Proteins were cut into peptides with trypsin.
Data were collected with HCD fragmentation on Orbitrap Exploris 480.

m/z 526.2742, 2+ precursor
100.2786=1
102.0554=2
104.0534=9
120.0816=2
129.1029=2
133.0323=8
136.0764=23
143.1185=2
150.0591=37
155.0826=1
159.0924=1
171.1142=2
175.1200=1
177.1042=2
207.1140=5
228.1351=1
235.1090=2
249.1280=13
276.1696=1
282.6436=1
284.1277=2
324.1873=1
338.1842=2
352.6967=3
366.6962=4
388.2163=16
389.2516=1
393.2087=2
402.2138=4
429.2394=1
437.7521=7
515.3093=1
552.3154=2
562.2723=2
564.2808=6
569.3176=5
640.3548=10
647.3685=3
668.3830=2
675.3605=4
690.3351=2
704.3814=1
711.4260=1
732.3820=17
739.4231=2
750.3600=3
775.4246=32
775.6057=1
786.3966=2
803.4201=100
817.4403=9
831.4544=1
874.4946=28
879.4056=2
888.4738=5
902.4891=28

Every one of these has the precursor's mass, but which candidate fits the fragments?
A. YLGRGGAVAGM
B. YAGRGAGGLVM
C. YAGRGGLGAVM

C, namely YAGRGGLGAVM. b and y ions matched in the spectrum: 6 for A, 9 for B and 13 for C.

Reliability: 0.99
Fragment matches:
mz,ion
104.0534,imm. M
136.0764,imm. Y
143.1185,int GL-CO
150.0591,y1
171.1142,int GL
207.1140,a2
228.1351,int GGL
235.1090,b2
249.1280,y2
338.1842,b7²⁺
366.6962,b8²⁺
393.2087,b9-H2O²⁺
402.2138,b9²⁺
562.2723,b6
647.3685,a7
675.3605,b7
732.3820,b8
775.4246,a9
786.3966,b9-NH3
803.4201,b9
817.4403,y9
874.4946,a10
888.4738,y10
902.4891,b10